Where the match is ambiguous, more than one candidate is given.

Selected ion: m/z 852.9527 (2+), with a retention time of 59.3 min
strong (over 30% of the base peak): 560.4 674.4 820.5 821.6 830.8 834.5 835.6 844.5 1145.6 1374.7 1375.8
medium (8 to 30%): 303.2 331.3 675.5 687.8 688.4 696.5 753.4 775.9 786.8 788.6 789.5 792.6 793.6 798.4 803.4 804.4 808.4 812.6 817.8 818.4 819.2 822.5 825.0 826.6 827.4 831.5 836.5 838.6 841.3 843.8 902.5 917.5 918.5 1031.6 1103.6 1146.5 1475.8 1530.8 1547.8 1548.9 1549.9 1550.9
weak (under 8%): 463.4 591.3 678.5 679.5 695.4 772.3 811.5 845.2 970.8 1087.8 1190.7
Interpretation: [+229.1629]-TPSSWNENPSK[+229.1629] - 0.99
Mods: a TMT 6/10/11-plex tag on the N-terminus and a TMT 6/10/11-plex tag on K11
Molecular formula: C69[13C]8H119N17[15N]2O24
Monoisotopic mass: 1703.8884 Da
Precursor mass error: +1.4 ppm
Matched intensity: 38%
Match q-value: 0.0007
Protein match: Trinucleotide repeat-containing gene 6B protein (TNRC6B, Q9UPQ9)
Residues: 718-728
Precursor neutral mass: 1703.891 Da
Identified fragments: 303.2 (a_1); 331.3 (b_1); 463.4 (y_2); 560.4 (y_3); 674.4 (y_4); 675.5 (y_4 M+1); 687.8 (y_10++); 788.6 (b_5); 803.4 (y_5); 843.8 (p-H2O++); 902.5 (b_6); 917.5 (y_6); 918.5 (y_6 M+1); 1031.6 (b_7); 1103.6 (y_7); 1145.6 (b_8); 1146.5 (b_8 M+1); 1190.7 (y_8); 1374.7 (y_10); 1375.8 (y_10 M+1)

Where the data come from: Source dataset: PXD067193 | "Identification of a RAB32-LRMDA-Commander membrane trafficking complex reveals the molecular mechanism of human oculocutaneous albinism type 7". organism=Homo sapiens. Experimental condition: material: GFP-trap pulldown from cultured cells; treatment: GFP-trap pull-down; method: TMT 10plex, high-pH fractionated, SPS-MS3, Proteome Discoverer result file. enzyme=trypsin. How were the ions fragmented? By CID. Fragment masses are of low resolution, good to about 0.5 m/z.